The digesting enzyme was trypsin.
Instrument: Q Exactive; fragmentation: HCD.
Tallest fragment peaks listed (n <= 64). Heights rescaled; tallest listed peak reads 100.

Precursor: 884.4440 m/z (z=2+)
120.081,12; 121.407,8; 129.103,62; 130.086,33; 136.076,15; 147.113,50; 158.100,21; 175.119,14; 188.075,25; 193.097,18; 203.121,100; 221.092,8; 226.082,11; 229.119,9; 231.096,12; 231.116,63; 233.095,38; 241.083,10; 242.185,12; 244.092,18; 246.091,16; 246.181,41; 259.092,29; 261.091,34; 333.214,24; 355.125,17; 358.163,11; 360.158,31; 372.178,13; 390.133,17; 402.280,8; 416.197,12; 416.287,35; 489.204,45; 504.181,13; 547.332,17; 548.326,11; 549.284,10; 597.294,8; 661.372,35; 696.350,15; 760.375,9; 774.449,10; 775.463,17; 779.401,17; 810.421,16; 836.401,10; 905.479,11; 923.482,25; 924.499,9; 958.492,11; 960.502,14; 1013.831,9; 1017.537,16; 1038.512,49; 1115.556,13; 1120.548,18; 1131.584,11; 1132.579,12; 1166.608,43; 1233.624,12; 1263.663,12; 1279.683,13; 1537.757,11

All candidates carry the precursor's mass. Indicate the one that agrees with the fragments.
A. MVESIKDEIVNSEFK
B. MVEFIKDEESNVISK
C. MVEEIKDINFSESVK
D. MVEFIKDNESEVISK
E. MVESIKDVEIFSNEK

Answer: C (MVEEIKDINFSESVK). Match counts for b and y ions: 4 for A, 4 for B, 14 for C, 4 for D and 4 for E.

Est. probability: 0.99
Assigned peaks: 203.12 = a2, 231.12 = b2, 129.10 = y1-H2O, 147.11 = y1, 1038.51 = y9, 489.20 = b4, 1166.61 = y10, 246.18 = y2, 130.09 = y1-NH3, 360.16 = b3, 259.09 = EE internal, 923.48 = y8, 333.21 = y3, 810.42 = y14-NH3++, 696.35 = y6, 372.18 = EEI internal, 1279.68 = y11, 231.10 = EE-CO internal, 120.08 = immonium F, 242.19 = IK internal, 958.49 = b8, 905.48 = y8-H2O, 358.16 = VEE internal, 1537.76 = y13, 241.08 = EE-H2O internal, 549.28 = y5, 760.38 = y13-H2O++, 229.12 = VE internal